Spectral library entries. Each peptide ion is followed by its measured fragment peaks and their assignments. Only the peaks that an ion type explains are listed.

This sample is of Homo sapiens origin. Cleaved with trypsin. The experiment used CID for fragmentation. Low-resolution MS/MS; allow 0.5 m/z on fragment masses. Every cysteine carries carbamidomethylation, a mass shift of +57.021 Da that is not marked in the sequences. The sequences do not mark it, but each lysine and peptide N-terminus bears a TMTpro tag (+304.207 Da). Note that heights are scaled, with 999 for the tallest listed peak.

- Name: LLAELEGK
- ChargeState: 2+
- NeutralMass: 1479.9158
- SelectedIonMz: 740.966
# m/z | I | Annotation
390.4 | 277 | a1
418.4 | 856 | b1
451.4 | 313 | y1
508.5 | 967 | y2
531.5 | 805 | b2
602.6 | 624 | b3
619.5 | 124 | y3-H2O
637.5 | 542 | y3
750.6 | 476 | y4
844.8 | 693 | b5
861.7 | 148 | y5-H2O
879.8 | 495 | y5
950.7 | 999 | y6
951.8 | 143 | y6 iso1
973.8 | 814 | b6
974.8 | 161 | b6 iso1
1030.9 | 227 | b7
1063.9 | 984 | y7
1064.7 | 123 | y7 iso1
END
P(correct): 99%

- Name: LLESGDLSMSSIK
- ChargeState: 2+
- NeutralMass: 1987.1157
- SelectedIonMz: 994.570
# m/z | I | Annotation
418.4 | 365 | b1
451.4 | 796 | y1
531.5 | 273 | b2
564.5 | 211 | y2
651.5 | 279 | y3
660.5 | 541 | b3
738.6 | 362 | y4
869.7 | 272 | y5
919.6 | 999 | b6
956.7 | 537 | y6
985.7 | 222 | precursor-H2O(2+)
1032.7 | 338 | b7
1069.8 | 750 | y7
1070.7 | 239 | y7 iso1
1119.7 | 327 | b8
1167.7 | 209 | y8-NH3
1232.9 | 273 | b9-H2O
1241.8 | 265 | y9
1328.9 | 629 | y10
1337.9 | 240 | b10
1457.9 | 303 | y11
1520.0 | 405 | b12-H2O
1538.0 | 206 | b12
1571.0 | 472 | y12
END
P(correct): 99%

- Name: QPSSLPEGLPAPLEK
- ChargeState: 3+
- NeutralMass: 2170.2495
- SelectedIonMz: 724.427
# m/z | I | Annotation
395.8 | 577 | y4(2+)
433.3 | 215 | b1
451.3 | 284 | y1
479.9 | 999 | y6(2+)
550.8 | 367 | b8(2+)
580.5 | 234 | y2
589.4 | 662 | a3
607.4 | 763 | b9(2+)
655.8 | 284 | b10(2+)
678.1 | 229 | y10(2+)
691.6 | 236 | b11(2+)
790.6 | 360 | y4
791.6 | 99 | y4 iso1
817.6 | 341 | b5
818.6 | 96 | b5 iso1
958.7 | 841 | y6
959.6 | 266 | y6 iso1
1213.8 | 399 | b9
1214.8 | 156 | b9 iso1
1293.8 | 90 | b10-NH3
1382.0 | 107 | b11
END
P(correct): 99%